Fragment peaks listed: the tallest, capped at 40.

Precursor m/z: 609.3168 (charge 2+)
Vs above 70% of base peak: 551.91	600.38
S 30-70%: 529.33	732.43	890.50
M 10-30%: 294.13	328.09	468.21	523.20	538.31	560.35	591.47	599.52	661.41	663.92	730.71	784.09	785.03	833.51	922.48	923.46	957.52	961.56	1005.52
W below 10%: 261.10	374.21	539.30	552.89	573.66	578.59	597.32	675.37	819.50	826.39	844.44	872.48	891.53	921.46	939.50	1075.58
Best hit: AAGGAGTATWLGGK (firm, 99%)
PTMs: none
Share of listed intensity explained: 56%
Bonds covered: 10 of 13
Precursor neutral mass: 1216.619 Da
Order taken from the database: G12-K14
Peak assignments:
ion	m/z
y3	261.10
b5	328.09
y4	374.21
b7-H2O	468.21
y12-H2O++ or a8	529.33
y12++	538.31
y5	560.35
y13++	573.66
p-H2O++	600.38
y6	661.41
y7	732.43
b10-H2O	826.39
y8	833.51
b10	844.44
y9-H2O	872.48
y9	890.50
y9 13C	891.53
b11-H2O	939.50
b11	957.52
y10	961.56
y12	1075.58

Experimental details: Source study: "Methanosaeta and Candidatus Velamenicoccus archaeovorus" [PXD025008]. Sample details: run type: fraction series; organism: Methanosaeta and Candidatus Velamenicoccus archaeovorus (enrichment culture); material: cells; medium: methanogenic medium with limonene as carbon source; fraction: gel slice 10. Enzyme: trypsin. Spectra from LTQ Orbitrap Velos, fragmentation method CID. Fragment tolerance: 0.5 m/z.